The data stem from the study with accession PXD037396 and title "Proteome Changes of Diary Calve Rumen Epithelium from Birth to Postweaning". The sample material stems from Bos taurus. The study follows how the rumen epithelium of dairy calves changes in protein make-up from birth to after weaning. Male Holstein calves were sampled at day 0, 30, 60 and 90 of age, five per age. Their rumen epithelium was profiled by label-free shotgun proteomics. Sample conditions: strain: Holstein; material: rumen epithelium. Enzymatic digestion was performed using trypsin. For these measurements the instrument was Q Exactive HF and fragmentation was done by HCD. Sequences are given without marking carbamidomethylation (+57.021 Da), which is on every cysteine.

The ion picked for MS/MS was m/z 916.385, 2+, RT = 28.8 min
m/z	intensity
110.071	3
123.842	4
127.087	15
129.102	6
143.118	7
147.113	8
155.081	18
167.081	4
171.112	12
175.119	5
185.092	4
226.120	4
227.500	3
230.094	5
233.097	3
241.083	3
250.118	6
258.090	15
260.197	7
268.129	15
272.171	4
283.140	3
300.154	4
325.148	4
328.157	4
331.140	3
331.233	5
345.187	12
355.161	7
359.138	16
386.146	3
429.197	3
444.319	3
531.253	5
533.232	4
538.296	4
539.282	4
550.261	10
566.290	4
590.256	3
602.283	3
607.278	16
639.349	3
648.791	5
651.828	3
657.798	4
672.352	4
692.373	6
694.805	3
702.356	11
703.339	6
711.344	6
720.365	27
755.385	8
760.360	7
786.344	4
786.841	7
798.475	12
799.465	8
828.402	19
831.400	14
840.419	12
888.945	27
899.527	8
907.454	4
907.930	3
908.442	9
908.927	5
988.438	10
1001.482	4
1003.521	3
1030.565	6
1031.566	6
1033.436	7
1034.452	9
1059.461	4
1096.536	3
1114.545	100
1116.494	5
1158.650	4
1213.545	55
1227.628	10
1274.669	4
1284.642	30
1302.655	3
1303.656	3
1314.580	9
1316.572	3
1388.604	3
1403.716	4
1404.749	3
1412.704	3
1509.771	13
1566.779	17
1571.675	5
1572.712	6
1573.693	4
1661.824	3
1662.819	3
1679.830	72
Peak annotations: {"y1": 175.119, "y2": 272.171, "y7": 828.402, "y8": 988.438, "y9": 1059.461, "y10": 1116.494, "y11": 1213.545, "y11^2+": 607.278, "y12": 1314.580, "y12^2+": 657.798, "y14": 1571.675, "y14^2+": 786.344, "y12-H2O^2+": 648.791, "a2": 233.097, "y14^2+ isotope": 786.841}
Candidate: EMPCTPGACPGELCPR
P(correct): 99%
Modified residues: only the fixed ones
Molecular formula: C73H118N22O25S4
Backbone bonds with an ion: 9 of 15
Protein: Laminin subunit beta 3 (LAMB3, F1MMK1)
Residues: 793-808
Protein's organism: Bos taurus
Observed mass: 1830.755 Da
Probably mixed in: AVEEEDKMTPEQLAIK, charge 2, m/z 915.96; its peaks: y1 147.113, b2 171.112, y2 260.197, b3 300.154, y3 331.233, b4 429.197, y4 444.319, y7 798.475, y9 1030.565, y10 1158.650